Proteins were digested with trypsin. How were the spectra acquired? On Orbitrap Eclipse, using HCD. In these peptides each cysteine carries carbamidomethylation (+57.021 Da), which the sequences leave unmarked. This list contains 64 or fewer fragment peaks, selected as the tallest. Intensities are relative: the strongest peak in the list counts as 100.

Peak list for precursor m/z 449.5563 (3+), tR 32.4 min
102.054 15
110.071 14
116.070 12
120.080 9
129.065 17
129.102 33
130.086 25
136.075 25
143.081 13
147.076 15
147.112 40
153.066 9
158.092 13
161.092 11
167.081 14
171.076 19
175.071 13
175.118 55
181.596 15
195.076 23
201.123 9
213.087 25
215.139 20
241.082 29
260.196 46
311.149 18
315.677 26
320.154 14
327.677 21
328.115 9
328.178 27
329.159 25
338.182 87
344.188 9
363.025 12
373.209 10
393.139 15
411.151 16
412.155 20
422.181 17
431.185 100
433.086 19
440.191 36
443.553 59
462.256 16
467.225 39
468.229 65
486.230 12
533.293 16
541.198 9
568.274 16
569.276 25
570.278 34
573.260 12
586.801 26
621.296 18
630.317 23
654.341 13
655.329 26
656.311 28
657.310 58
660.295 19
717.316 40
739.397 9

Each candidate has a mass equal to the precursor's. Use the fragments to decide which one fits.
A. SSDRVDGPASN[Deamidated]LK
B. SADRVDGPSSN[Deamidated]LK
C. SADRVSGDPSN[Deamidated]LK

A (SSDRVDGPASN[Deamidated]LK).

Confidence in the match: 0.98
What each peak is: 443.553 precursor-H2O³⁺, 260.196 y(2), 717.316 b(7), 147.112 y(1), 129.102 y(1)-H2O, 315.677 y(6)²⁺, 586.801 y(11)²⁺, 130.086 y(1)-NH3, 630.317 y(12)²⁺, 660.295 b(6), 533.293 y(5), 462.256 y(4), 147.076 a(2), 175.071 b(2), 486.230 internal-DRVD, 344.188 y(7)²⁺